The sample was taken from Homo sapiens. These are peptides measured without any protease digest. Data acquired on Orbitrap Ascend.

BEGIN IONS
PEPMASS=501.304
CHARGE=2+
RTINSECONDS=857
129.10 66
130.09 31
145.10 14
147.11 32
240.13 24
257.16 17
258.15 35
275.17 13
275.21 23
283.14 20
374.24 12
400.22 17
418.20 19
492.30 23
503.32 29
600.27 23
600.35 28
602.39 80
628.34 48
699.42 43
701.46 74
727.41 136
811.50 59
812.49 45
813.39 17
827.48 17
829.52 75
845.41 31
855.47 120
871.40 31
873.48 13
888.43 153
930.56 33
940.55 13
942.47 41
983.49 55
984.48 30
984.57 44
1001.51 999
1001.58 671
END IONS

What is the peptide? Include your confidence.
  ATQVVVEKK (firm)

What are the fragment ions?
y(5) at 602.39; y(7) at 829.52; y(6) at 701.46; y(1)-H2O at 129.10; y(7)-H2O at 811.50; y(7)-NH3 at 812.49; y(8) at 930.56; y(1) at 147.11; y(1)-NH3 at 130.09; y(4) at 503.32; y(2) at 275.21; precursor-H2O++ at 492.30; b(3)-H2O at 283.14; b(4) at 400.22; a(2) at 145.10